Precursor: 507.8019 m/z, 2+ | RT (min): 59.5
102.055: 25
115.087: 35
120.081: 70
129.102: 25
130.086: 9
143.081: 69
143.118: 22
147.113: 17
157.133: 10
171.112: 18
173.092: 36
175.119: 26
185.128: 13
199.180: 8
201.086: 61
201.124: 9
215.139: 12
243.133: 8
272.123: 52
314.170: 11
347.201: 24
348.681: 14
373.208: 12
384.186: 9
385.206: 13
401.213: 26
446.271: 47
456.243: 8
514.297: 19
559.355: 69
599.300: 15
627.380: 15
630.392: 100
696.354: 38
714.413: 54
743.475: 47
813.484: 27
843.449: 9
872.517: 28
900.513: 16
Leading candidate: AAELALVTAR (prob. 0.99)
PTMs: none | Calculated monoisotopic mass: 1013.5869 Da | Mass error: +2.3 ppm | Share of listed intensity explained: 62% | Cleavages seen: 7 of 9 | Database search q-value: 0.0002 | Measured neutral mass: 1013.589 Da | Stretches of unproven order: T8-A9
What each peak is: {"y1": 175.119, "y3": 347.201, "y4": 446.271, "y5": 559.355, "y6": 630.392, "y7": 743.475, "y8": 872.517, "b2": 143.081, "b3": 272.123, "b4": 385.206, "b5": 456.243, "a2": 115.087, "internal LA-CO": 157.133, "internal TA": 173.092, "internal LA": 185.128, "internal AE": 201.086, "internal VT": 201.124, "internal EL-CO": 215.139, "internal EL": 243.133, "internal AEL": 314.170, "Imm-E": 102.055}

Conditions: Sample organism: Marchantia polymorpha. Recorded for this sample: run type: fraction series; material: thallus with rhizoids; pooled conditions: Tak-1, Tak-2, Mpfer-1, Mpmri-1; extract: strong cation exchange fractionation; fraction: SCX fraction 6. Proteins were subjected to digestion with trypsin. Spectra were acquired by HCD fragmentation; the instrument was Q Exactive Plus.